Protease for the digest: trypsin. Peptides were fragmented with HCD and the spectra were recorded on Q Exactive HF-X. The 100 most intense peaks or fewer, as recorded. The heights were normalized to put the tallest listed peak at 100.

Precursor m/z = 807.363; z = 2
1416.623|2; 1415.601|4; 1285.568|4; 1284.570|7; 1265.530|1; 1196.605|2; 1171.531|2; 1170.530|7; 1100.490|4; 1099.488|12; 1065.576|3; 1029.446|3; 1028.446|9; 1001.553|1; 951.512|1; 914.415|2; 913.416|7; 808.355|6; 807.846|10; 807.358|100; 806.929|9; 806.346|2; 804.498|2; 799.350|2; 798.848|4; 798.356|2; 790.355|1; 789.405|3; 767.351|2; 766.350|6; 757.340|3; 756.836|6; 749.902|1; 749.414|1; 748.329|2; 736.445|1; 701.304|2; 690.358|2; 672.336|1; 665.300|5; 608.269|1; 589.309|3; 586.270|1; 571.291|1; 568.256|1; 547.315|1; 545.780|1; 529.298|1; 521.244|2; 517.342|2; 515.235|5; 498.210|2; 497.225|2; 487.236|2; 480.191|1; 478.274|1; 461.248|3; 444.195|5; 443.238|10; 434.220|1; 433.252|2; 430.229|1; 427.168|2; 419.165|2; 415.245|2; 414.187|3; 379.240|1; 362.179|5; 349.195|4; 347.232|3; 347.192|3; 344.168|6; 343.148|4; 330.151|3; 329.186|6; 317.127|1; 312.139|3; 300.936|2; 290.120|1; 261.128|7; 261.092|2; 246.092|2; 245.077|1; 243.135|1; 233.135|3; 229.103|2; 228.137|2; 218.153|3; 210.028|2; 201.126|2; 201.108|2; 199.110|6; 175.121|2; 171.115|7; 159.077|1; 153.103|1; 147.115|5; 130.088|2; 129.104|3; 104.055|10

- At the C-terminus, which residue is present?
  The residue is lysine (K).

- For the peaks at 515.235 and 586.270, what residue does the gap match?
  Gap 71.035: alanine (A), residue mass 71.037.

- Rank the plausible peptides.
    TPMNAADFTGSGDMAK (99%)

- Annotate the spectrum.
  y1 at 147.115, y2 at 218.153, y3 at 349.195, y5 at 521.244, y6 at 608.269, y7 at 665.300, y8 at 766.350, y9 at 913.416, y10 at 1028.446, y11 at 1099.488, y12 at 1170.530, y13 at 1284.570, y14 at 1415.601, y15 2+ at 756.836, b2 at 199.110, b3 at 330.151, b4 at 444.195, b5 at 515.235, b6 at 586.270, b7 at 701.304, b13 at 1265.530, y1-H2O at 129.104, y1-NH3 at 130.088, y2-NH3 at 201.126, y8-H2O at 748.329, b3-H2O at 312.139, b4-NH3 at 427.168, b5-H2O at 497.225, b5-NH3 at 498.210, b6-H2O at 568.256, a2 at 171.115, a5 at 487.236, p-H2O 2+ at 798.356, p-NH3 2+ at 798.848, p 2+ at 807.358, int(PM-CO) at 201.108, int(PM) at 229.103, int(MN) at 246.092, int(PMN) at 343.148, int(PMNA) at 414.187, Imm-M at 104.055, y15 2+ 13C at 757.340, y8 13C at 767.351, p-NH3 2+ 13C at 799.350, y9 13C at 914.415, y10 13C at 1029.446, y11 13C at 1100.490, y12 13C at 1171.531, y13 13C at 1285.568
Looks chimeric with: SAMEMNM[Oxidation]STVAVTVK/2 at m/z 807.89, with b2 at 159.077, b3 at 290.120, y3 at 347.232, b4 at 419.165, y5 at 517.342, y8 at 804.498, y10 at 1065.576